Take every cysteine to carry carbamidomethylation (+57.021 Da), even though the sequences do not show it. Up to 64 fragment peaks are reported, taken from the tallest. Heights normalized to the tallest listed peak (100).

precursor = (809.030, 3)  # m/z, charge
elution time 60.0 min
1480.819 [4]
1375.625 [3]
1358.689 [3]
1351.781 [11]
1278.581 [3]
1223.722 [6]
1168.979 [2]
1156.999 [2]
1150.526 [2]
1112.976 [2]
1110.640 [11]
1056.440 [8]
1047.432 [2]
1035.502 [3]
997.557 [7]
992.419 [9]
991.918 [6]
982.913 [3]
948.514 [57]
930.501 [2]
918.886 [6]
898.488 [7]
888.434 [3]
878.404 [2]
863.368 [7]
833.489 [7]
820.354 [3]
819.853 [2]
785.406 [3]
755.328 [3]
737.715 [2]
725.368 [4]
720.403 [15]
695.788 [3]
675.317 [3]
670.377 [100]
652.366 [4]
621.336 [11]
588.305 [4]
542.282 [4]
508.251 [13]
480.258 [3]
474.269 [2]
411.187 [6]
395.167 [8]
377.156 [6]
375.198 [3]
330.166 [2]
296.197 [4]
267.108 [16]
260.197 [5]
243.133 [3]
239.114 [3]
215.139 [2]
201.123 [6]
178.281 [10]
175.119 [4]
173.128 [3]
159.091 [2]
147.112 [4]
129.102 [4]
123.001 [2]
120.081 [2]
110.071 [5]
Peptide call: LSIEEQSECAQDFYHNVAER
Probability correct: 0.99
Calculated mass: 2424.0652 Da | Intensity explained: 23% | Backbone bonds with an ion: 16 of 19 | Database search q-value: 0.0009 | From protein: Rab5 GDP/GTP exchange factor (RABGEF1, Q9UJ41) | Protein positions: 173-192 | Protein's organism: Homo sapiens | Neutral mass: 2424.068 Da | Termini: one end was not made by the enzyme | Order not shown by the fragments: L1-S2, E5-Q6, A18-E19
Fragment annotation:
1480.819 [4] "?"
1375.625 [3] "?"
1358.689 [3] "?"
1351.781 [11] "?"
1278.581 [3] "y10"
1223.722 [6] "?"
1168.979 [2] "?"
1156.999 [2] "?"
1150.526 [2] "y9"
1112.976 [2] "y18^2+"
1110.640 [11] "?"
1056.440 [8] "y17^2+"
1047.432 [2] "y17-H2O^2+"
1035.502 [3] "y8"
997.557 [7] "?"
992.419 [9] "y16^2+ M+1"
991.918 [6] "y16^2+"
982.913 [3] "y16-H2O^2+"
948.514 [57] "?"
930.501 [2] "?"
918.886 [6] "y15-NH3^2+"
898.488 [7] "?"
888.434 [3] "y7"
878.404 [2] "?"
863.368 [7] "y14^2+"
833.489 [7] "?"
820.354 [3] "y13^2+ M+1"
819.853 [2] "y13^2+"
785.406 [3] "?"
755.328 [3] "y12^2+"
737.715 [2] "?"
725.368 [4] "y6"
720.403 [15] "?"
695.788 [3] "?"
675.317 [3] "y11^2+"
670.377 [100] "?"
652.366 [4] "?"
621.336 [11] "?"
588.305 [4] "y5"
542.282 [4] "?"
508.251 [13] "?"
480.258 [3] "?"
474.269 [2] "y4"
411.187 [6] "?"
395.167 [8] "?"
377.156 [6] "?"
375.198 [3] "y3"
330.166 [2] "internal SIE"
296.197 [4] "b3-H2O"
267.108 [16] "?"
260.197 [5] "?"
243.133 [3] "?"
239.114 [3] "?"
215.139 [2] "?"
201.123 [6] "b2"
178.281 [10] "?"
175.119 [4] "y1"
173.128 [3] "a2"
159.091 [2] "?"
147.112 [4] "?"
129.102 [4] "?"
123.001 [2] "?"
120.081 [2] "imm. F"
110.071 [5] "imm. H"

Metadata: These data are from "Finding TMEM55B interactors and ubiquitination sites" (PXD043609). The sample was prepared from Homo sapiens. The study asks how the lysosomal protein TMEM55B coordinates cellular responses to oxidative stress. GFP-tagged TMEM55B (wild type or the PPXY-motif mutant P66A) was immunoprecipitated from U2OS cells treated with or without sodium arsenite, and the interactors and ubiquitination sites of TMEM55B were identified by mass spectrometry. Sample details: strain: U2OS; material: cells; genotype: overexpression of TMEM55B-GFP; extract: GFP immunoprecipitation, gel bands. Enzymatic digestion was performed using trypsin. Spectra were acquired by HCD fragmentation; the instrument was Orbitrap Fusion Lumos.